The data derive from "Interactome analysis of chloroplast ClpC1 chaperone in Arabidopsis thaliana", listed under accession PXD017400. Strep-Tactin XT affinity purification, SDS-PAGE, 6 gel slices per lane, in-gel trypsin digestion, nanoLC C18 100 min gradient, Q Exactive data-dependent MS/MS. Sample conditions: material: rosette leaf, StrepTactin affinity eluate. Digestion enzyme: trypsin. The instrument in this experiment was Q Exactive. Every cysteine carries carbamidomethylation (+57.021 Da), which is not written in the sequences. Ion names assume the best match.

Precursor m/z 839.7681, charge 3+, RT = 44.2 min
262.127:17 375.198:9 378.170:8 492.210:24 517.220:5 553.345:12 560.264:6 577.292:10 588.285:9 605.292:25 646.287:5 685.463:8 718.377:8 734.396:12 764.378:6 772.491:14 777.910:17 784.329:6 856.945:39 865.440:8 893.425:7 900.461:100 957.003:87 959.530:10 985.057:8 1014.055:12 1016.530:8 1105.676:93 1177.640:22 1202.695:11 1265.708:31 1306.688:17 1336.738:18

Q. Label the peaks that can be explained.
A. b3 (378.170), b4 (492.210), y11^2 (553.345), b5 (605.292), y7 (685.463), b6 (718.377), y14^2 (734.396), y8 (772.491), y15^2 (777.910), y17^2 (856.945), y18^2 (900.461), y19^2 (957.003), y11 (1105.676), y12 (1265.708), y13 (1336.738)

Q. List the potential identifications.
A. TEFNILSGTSMACPHVSGLAALLK (0.99)

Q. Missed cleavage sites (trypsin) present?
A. Missed sites: 0.

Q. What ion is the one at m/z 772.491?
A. For m/z 772.491, the assignment is y8: the last 8 residues (SGLAALLK), charge 1+.